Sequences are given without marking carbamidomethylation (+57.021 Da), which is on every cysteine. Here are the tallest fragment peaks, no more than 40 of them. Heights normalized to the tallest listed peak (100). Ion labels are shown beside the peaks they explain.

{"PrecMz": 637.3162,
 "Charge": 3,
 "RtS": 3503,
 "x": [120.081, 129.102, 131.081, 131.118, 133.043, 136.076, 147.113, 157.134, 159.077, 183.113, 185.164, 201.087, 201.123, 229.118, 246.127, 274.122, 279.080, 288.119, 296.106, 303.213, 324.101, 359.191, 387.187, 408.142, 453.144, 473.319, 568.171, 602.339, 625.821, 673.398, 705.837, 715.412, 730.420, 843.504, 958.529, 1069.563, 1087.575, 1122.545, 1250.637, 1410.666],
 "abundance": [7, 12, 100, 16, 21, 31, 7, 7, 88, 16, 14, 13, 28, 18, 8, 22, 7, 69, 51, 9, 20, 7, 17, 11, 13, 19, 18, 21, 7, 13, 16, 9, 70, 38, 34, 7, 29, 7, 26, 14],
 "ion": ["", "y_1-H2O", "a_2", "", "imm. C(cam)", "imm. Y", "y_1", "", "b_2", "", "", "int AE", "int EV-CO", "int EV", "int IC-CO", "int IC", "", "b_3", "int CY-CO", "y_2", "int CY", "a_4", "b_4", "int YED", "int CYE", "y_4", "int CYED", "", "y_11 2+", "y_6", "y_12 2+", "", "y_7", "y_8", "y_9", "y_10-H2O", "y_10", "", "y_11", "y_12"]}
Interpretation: SAEVICYEDLGAEAVRK (confidence 0.99)
PTMs: only the fixed ones
Precursor mass error: +0.9 ppm
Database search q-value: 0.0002
Residues whose order the peaks leave open: S1-A2, A12-E13, A14-V15

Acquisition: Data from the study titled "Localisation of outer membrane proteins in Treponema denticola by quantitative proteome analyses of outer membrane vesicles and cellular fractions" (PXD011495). This one is from Treponema denticola ATCC 35405. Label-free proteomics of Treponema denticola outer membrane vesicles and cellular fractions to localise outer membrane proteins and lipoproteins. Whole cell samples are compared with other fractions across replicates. Proteins were digested with trypsin. Which instrument? Q Exactive.